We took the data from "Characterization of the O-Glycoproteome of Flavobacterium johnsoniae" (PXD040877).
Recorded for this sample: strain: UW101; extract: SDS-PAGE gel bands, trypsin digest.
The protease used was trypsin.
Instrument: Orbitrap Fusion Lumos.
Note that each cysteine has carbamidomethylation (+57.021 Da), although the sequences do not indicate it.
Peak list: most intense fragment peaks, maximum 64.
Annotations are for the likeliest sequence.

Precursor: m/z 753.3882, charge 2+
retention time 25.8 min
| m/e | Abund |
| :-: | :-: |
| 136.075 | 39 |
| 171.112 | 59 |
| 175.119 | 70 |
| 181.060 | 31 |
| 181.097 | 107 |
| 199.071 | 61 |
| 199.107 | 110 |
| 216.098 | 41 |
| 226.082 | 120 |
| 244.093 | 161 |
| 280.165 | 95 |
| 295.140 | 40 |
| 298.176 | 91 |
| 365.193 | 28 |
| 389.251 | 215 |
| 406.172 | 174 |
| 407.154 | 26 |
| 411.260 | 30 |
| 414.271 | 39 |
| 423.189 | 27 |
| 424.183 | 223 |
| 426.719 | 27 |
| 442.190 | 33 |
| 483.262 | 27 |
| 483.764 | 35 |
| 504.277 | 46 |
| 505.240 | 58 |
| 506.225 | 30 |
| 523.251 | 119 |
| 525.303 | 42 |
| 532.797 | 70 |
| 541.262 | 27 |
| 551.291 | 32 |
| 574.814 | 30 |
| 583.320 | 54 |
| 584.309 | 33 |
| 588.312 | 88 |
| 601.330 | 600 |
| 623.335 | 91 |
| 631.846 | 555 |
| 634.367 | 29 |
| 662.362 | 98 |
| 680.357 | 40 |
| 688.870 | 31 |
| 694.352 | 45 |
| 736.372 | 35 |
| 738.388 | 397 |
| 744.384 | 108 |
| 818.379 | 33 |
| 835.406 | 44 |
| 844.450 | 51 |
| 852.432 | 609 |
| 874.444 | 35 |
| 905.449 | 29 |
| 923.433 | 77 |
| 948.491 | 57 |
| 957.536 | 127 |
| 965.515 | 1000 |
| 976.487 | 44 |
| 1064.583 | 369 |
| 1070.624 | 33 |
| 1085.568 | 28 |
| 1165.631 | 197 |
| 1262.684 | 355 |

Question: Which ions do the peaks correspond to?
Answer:
y1 +R: 175.119
y3 +LT: 389.251
y4 +D: 504.277
y5 +P: 601.330
y6 +H: 738.388
y7 +N: 852.432
y7(2+): 426.719
y8 +L: 965.515
y8(2+): 483.262
y9 +V: 1064.583
y9(2+): 532.797
y10 +T: 1165.631
y10(2+): 583.320
y11 +P: 1262.684
y11(2+): 631.846
y12(2+) +N: 688.870
b2 +EN: 244.093
b4 +PT: 442.190
b5 +V: 541.262
b8 +LNH: 905.449
y5-NH3: 584.309
y7-NH3: 835.406
y8-NH3: 948.491
y11-NH3(2+): 623.335
y12-NH3(2+): 680.357
b2-H2O: 226.082
b4-H2O: 424.183
b5-H2O: 523.251
a2: 216.098
prec-H2O(2+): 744.384
internal PT-CO: 171.112
internal PT-H2O: 181.097
internal PT: 199.107
internal PTV-H2O: 280.165
internal PTV: 298.176
internal LNH: 365.193
internal PTVL: 411.260
internal PTVLN: 525.303
internal PTVLNH: 662.362

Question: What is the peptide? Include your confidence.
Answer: ENPTVLNHPDLTR
Certainty: 0.99